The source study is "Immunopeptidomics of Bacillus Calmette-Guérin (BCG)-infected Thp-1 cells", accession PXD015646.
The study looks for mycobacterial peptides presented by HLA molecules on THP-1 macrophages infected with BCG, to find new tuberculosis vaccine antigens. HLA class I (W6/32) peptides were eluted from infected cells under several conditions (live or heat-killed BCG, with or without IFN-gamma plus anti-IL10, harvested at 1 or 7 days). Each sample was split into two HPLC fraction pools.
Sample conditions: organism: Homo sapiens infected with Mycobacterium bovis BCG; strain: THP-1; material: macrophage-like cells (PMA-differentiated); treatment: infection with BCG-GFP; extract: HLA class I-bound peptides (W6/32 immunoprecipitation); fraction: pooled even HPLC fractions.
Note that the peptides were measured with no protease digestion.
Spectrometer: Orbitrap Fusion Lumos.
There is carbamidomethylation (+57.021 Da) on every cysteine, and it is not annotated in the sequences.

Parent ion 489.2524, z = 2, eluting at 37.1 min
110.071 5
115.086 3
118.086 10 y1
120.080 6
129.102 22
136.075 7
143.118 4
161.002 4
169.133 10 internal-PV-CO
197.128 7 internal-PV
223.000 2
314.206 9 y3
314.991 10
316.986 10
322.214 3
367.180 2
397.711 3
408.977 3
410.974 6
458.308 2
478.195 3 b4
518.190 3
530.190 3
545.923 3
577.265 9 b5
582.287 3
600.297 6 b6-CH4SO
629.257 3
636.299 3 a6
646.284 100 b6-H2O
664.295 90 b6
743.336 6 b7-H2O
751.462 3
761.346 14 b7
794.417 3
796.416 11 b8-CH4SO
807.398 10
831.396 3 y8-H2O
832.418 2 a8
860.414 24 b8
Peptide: KM(ox)SDVSPVV
Match confidence: 99%
Error: +0.3 ppm | Intensity explained: 72% | Backbone bonds with an ion: 5 of 8 | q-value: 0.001 | Observed mass: 976.490 Da